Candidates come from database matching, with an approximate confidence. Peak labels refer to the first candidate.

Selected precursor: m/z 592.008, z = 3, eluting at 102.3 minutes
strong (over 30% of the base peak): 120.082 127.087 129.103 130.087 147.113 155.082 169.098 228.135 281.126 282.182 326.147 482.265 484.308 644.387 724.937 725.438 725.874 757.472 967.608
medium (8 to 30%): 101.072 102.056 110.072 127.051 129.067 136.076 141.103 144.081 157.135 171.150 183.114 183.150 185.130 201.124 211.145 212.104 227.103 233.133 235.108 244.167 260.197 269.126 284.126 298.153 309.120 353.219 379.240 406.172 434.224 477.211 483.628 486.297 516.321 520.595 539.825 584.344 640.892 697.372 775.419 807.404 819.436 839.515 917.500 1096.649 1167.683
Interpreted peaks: {"147.113": "y1 +K", "516.321": "y4 +NVR", "644.387": "y5 +Q", "757.472": "y6 +I", "379.240": "y6 2+", "967.608": "y8 +PL", "484.308": "y8 2+", "1096.649": "y9 +E", "1167.683": "y10 +A", "584.344": "y10 2+", "640.892": "y11 2+ +L", "724.937": "y13 2+ +PA", "155.082": "b2 +GP", "212.104": "b3 +G", "326.147": "b4 +N", "807.404": "b9", "129.103": "y1-H2O", "130.087": "y1-NH3", "539.825": "y9-H2O 2+", "309.120": "b4-NH3", "406.172": "b5-NH3", "477.211": "b6-NH3", "127.087": "a2", "298.153": "a4", "141.103": "internal PA-CO", "157.135": "internal AL-CO", "169.098": "internal PA", "183.150": "internal PL-CO", "185.130": "internal AL", "211.145": "internal PL", "227.103": "internal EP", "269.126": "internal PGN", "282.182": "internal PAL", "353.219": "internal PALA", "482.265": "internal PALAE", "101.072": "Q immonium", "102.056": "E immonium", "725.438": "y13 2+ isotope"}
Candidates, best first:
1. GPGNPALAEPLIQNVRK 0.99
Modifications: none
Bond coverage: 11 of 16
Taxon: Homo sapiens
Measured neutral mass: 1773.002 Da
Residues the ladder does not order: G1-P2, P5-A6, P10-L11, N14-R16

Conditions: Sample species: Homo sapiens. Experimental condition: method: Q Exactive, LC-MS/MS. These are HCD spectra.